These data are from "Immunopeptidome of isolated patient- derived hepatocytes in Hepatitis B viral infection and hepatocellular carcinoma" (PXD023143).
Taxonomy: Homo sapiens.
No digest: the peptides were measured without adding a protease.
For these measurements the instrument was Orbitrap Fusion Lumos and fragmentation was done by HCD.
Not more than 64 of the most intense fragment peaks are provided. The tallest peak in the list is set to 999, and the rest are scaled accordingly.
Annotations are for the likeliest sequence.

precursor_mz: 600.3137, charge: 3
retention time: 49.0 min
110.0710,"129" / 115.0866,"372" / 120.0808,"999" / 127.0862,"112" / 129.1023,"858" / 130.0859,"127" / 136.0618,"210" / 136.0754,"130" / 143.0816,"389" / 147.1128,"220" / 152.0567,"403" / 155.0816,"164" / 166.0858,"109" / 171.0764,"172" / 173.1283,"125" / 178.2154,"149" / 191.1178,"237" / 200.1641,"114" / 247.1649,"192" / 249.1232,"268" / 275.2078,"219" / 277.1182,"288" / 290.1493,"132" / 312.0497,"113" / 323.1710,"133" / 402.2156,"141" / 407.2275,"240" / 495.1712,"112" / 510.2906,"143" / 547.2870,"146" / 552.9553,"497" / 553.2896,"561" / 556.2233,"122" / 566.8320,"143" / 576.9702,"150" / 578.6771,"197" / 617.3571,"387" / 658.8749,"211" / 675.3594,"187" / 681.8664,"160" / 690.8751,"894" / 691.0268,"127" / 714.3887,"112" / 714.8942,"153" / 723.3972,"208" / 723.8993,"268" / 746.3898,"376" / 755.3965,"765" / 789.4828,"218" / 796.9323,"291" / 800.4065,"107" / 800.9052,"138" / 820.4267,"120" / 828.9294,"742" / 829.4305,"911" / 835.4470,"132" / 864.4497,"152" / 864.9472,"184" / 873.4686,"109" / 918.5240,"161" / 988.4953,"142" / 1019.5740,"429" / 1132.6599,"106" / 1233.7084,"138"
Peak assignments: 147.1128 (y1 +K), 275.2078 (y2 +K), 789.4828 (y7), 918.5240 (y8 +E), 1019.5740 (y9 +T), 510.2906 (y9++), 1132.6599 (y10 +L), 566.8320 (y10++), 1233.7084 (y11 +T), 617.3571 (y11++), 690.8751 (y12++ +M(ox)), 755.3965 (y13++ +E), 828.9294 (y14++ +F), 552.9553 (y14+++), 864.4497 (y15++ +A), 143.0816 (b2 +AA), 290.1493 (b3 +F), 129.1023 (y1-H2O), 130.0859 (y1-NH3), 658.8749 (y12-CH4SO++), 681.8664 (y12-H2O++), 723.3972 (y13-CH4SO++), 746.3898 (y13-H2O++), 796.9323 (y14-CH4SO++), 115.0866 (a2), 249.1232 (int FE-CO), 277.1182 (int FE), 120.0808 (Imm-F), 553.2896 (y14+++ 13C), 723.8993 (y13-CH4SO++ 13C), 829.4305 (y14++ 13C), 864.9472 (y15++ 13C)
Rank 1: AAFEM(ox)TLTEGSKLEKK (0.99)
Modified residues: oxidation on M5 | Calculated mass: 1797.9183 Da | Mass error: +0.6 ppm | Intensity explained: 71% | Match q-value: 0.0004 | Measured neutral mass: 1797.919 Da